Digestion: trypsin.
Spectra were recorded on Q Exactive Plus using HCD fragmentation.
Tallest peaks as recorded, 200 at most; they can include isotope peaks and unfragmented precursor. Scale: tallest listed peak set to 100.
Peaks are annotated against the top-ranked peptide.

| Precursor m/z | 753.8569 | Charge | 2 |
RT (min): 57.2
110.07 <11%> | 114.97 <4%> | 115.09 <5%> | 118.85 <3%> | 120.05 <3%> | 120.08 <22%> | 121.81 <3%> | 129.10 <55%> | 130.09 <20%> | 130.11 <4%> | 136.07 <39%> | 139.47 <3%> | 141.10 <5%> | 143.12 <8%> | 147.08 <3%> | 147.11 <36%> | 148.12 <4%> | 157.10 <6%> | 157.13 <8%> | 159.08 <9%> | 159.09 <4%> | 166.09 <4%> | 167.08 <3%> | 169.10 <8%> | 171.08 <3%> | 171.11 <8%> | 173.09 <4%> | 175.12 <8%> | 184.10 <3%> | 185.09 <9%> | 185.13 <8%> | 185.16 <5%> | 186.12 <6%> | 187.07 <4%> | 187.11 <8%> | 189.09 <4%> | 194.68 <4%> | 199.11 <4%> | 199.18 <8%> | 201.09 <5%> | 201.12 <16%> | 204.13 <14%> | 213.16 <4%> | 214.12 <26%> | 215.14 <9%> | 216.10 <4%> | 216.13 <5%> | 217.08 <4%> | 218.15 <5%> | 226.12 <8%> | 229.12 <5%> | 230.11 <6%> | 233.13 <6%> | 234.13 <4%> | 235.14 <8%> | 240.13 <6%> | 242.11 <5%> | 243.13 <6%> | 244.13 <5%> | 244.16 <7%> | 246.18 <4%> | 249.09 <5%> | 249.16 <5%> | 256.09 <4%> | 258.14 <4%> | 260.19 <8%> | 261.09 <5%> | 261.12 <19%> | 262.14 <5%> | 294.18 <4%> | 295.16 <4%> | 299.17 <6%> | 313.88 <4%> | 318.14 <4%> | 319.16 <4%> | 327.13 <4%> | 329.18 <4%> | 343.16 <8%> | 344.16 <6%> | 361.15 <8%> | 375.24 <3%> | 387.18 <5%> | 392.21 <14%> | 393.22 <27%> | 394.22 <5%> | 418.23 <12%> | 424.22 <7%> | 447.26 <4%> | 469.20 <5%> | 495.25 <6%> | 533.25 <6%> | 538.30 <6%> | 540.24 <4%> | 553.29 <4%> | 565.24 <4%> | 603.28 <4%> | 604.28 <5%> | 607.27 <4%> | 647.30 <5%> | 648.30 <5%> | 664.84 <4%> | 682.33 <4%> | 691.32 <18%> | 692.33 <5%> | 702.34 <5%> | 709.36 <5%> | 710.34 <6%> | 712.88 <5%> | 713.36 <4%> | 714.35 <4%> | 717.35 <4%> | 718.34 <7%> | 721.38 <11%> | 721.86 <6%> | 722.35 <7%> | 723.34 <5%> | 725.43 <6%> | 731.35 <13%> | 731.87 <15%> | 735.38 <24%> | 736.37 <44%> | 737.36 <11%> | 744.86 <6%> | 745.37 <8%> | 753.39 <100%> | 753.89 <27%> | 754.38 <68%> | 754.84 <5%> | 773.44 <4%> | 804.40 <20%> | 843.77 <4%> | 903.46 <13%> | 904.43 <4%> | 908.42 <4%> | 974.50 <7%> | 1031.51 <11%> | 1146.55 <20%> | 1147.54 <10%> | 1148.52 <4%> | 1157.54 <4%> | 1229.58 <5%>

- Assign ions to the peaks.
  147.11  y1
262.14  y2
418.23  y4
533.25  y5
604.28  y6
691.32  y7
804.40  y8
903.46  y9
974.50  y10
1146.55  y12
647.30  y13²⁺
214.12  b3
361.15  b4
129.10  y1-H2O
130.09  y1-NH3
244.13  y2-H2O
469.20  b6-CH4SO
540.24  b7-CH4SO
186.12  a3
744.86  p-H2O²⁺
343.16  int. DGAV
387.18  int. LSAD
130.11  y1-H2O+i
148.12  y1+i
692.33  y7+i

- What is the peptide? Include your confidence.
  GGVM(ox)DGAVLSADGVDK, 99%

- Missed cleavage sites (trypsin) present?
  Count: 0.

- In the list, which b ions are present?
  b3 and b4.

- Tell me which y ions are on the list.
  y1, y2, y4, y5, y6, y7, y8, y9, y10, y12 and y13.